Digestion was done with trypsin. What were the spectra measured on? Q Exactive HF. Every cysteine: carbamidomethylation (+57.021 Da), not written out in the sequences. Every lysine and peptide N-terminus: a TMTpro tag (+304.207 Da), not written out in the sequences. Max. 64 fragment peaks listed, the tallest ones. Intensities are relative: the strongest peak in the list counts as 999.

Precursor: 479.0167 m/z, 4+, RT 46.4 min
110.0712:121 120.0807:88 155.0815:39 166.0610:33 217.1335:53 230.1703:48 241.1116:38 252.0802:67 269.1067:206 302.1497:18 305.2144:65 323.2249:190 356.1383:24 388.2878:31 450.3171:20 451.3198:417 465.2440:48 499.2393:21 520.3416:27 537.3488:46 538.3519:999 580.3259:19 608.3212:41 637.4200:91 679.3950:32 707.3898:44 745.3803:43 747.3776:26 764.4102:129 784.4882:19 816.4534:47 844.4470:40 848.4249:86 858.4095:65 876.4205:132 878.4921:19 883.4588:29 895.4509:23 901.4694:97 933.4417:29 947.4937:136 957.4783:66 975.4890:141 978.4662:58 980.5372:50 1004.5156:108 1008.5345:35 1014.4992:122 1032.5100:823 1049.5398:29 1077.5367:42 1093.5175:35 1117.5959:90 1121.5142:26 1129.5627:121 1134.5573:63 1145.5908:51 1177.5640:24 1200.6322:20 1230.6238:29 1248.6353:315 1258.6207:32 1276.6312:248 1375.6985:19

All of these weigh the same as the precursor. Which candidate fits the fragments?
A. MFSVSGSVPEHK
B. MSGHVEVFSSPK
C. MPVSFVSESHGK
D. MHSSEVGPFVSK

Option D. Matching the b and y ions to the spectrum gives 1 for A, 1 for B, 1 for C and 11 for D.

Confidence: confident
Fragment ions: imm(H) 110.0712, imm(F) 120.0807, GP internal 155.0815, GPF internal 302.1497, tag ion 305.2144, y1 451.3198, y2-H2O 520.3416, y2 538.3519, y3 637.4200, b4 747.3776, y4 784.4882, a5 848.4249, b5-H2O 858.4095, b5 876.4205, a6 947.4937, b6-H2O 957.4783, b6 975.4890, a7 1004.5156, b7-H2O 1014.4992, b7 1032.5100, b8 1129.5627, a9 1248.6353, b9-H2O 1258.6207, b9 1276.6312, b10 1375.6985